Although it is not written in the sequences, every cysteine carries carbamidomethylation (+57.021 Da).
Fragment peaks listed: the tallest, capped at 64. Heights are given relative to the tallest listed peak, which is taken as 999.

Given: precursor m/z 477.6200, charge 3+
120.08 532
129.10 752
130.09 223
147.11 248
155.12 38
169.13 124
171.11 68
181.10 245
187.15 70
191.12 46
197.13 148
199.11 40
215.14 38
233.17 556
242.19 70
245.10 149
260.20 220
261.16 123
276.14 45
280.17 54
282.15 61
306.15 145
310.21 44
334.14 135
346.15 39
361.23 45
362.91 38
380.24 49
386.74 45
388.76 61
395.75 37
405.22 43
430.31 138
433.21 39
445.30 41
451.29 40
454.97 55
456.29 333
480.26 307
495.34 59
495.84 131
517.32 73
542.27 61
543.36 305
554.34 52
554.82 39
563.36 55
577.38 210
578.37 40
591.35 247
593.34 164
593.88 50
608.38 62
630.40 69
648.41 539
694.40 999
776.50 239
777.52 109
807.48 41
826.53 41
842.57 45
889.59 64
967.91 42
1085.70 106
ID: M[Oxidation]PTPVIKAFGILK - fairly confident, 90%
Monoisotopic mass: 1429.8367 Da | Matched intensity: 54% | Bond coverage: 10 of 12
Peak labels: 147.11: y1 +K, 260.20: y2 +L, 187.15: y3^2 +I, 430.31: y4 +G, 577.38: y5 +F, 648.41: y6 +A, 776.50: y7 +K, 388.76: y7^2, 889.59: y8 +I, 445.30: y8^2, 543.36: y10^2 +PV, 593.88: y11^2 +T, 245.10: b2 +M[Oxidation]P, 346.15: b3 +T, 542.27: b5 +PV, 129.10: y1-H2O, 130.09: y1-NH3, 242.19: y2-H2O, 380.24: y7-NH3^2, 181.10: b2-CH4SO, 282.15: b3-CH4SO, 591.35: b6-CH4SO, 456.29: precursor-CH4SO^3, 276.14: AFG internal, 310.21: PVI internal, 120.08: immonium F

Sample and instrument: The origin of the sample is Homo sapiens. The peptides come from proteins digested with trypsin. Fragmented by HCD.